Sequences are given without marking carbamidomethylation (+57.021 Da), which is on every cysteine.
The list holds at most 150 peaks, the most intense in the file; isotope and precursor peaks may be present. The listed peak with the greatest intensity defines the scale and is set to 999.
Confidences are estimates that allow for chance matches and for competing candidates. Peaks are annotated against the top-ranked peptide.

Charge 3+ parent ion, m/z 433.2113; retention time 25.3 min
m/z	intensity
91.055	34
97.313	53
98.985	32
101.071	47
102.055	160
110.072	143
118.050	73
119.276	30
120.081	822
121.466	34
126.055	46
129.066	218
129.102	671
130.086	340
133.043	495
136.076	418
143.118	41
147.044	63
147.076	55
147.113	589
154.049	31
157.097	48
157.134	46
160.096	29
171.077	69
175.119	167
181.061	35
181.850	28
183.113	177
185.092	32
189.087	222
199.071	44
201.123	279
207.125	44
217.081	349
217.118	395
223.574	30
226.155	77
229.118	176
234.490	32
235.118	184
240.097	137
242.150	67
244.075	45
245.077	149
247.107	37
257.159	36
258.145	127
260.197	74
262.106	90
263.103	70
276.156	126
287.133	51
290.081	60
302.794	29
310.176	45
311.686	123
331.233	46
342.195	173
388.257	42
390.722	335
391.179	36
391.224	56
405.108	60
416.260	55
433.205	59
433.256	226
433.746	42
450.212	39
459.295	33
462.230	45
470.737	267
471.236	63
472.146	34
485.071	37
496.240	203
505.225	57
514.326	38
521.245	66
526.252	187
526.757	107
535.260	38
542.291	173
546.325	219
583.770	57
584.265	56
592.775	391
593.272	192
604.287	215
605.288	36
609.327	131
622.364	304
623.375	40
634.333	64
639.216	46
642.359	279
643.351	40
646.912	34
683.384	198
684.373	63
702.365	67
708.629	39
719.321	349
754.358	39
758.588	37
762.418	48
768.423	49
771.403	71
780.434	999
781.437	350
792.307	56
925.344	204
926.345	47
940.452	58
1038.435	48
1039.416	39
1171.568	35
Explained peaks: 147.11 is y_1+, 260.20 is y_2+, 331.23 is y_3+, 459.30 is y_4+, 546.33 is y_5+, 683.38 is y_6+, 342.20 is y_6++, 780.43 is y_7+, 390.72 is y_7++, 940.45 is y_8+, 470.74 is y_8++, 535.26 is y_9++, 592.78 is y_10++, 229.12 is b_2+, 1038.44 is b_9+, 129.10 is y_1-H2O+, 130.09 is y_1-NH3+, 762.42 is y_7-H2O+, 462.23 is y_8-NH3++, 526.25 is y_9-H2O++, 583.77 is y_10-H2O++, 201.12 is a_2+, 287.13 is internal SQA, 405.11 is internal DEC, 450.21 is internal PHSQ, 521.25 is internal PHSQA, 634.33 is internal PHSQAL, 101.07 is Q immonium, 102.06 is E immonium, 110.07 is H immonium, 133.04 is C(cam) immonium, 391.22 is y_7++ isotope, 471.24 is y_8++ isotope, 526.76 is y_9-H2O++ isotope, 593.27 is y_10++ isotope, 781.44 is y_7+ isotope
Proposed sequence: LDECPHSQALK
Estimated confidence: 99%
Elemental formula: C54H88N16O19S
Theoretical neutral mass: 1296.6132 Da
Bonds covered: 10 of 10
Protein: Anterior gradient protein 2 homolog (AGR2, O95994)
Residues: 78-88
Protein's organism: Homo sapiens

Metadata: Biological source: Homo sapiens. Peptide fragmentation: HCD.